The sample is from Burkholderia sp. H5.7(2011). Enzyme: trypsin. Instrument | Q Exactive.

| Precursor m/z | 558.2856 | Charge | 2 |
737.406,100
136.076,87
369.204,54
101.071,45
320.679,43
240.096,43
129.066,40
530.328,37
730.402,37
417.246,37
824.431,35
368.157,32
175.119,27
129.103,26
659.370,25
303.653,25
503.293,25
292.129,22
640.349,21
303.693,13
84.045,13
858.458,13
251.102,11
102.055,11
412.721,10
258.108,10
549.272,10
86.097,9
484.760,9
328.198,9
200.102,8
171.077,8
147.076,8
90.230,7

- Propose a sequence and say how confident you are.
  GAYSPHSQIR
Match confidence: 99%
Alternative assignments: -

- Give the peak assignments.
  y1	175.119
y4	503.293
y5	640.349
y5^2+	320.679
y6	737.406
y6^2+	369.204
y7	824.431
y7^2+	412.721
b2	129.066
b3	292.129
a2	101.071
parent-18^2+	549.272
internal-YS	251.102
imm Q-17	84.045
imm L/I	86.097
imm Y	136.076